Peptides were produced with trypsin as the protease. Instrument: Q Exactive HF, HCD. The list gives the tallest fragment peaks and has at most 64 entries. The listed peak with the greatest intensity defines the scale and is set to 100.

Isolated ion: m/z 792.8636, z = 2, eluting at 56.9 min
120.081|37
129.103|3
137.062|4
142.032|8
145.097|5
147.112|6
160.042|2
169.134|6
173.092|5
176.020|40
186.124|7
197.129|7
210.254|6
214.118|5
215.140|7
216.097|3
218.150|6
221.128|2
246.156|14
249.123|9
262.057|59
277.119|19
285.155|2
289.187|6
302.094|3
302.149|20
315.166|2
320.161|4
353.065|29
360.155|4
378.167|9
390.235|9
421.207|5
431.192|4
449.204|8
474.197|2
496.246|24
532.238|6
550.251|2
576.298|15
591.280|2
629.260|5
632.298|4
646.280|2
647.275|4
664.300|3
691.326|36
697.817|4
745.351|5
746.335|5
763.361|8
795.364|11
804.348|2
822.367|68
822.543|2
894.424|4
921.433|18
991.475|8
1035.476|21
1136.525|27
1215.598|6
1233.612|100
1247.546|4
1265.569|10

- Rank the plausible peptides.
  ATFETNVMN(deam)GETAAK
ID confidence: secure
Alternative assignments: -

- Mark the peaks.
  y1 (147.112); y2 (218.150); y3 (289.187); y4 (390.235); y6 (576.298); y7 (691.326); y8 (822.367); y9 (921.433); y10 (1035.476); y11 (1136.525); y12 (1265.569); b2 (173.092); b3 (320.161); b4 (449.204); b5 (550.251); b6 (664.300); b7 (763.361); y1-H2O (129.103); y8-H2O (804.348); y12-H2O (1247.546); y13-H2O 2+ (697.817); b3-H2O (302.149); b4-H2O (431.192); b5-H2O (532.238); b6-H2O (646.280); b6-NH3 (647.275); b7-H2O (745.351); b7-NH3 (746.335); a2 (145.097); a4 (421.207); int. NV-CO (186.124); int. NV (214.118); int. TN (216.097); int. TF-CO (221.128); int. TF (249.123); int. FE (277.119); int. TNV (315.166); int. TFE-H2O (360.155); int. TFE (378.167); imm. F (120.081)

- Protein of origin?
  Phosphate-binding protein (BSQ49_08580, A0A3Q8CYY4, Liquorilactobacillus hordei), residues 171 to 185.

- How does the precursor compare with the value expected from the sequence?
  That is an error of -0.7 ppm, since the calculated m/z is 792.8641.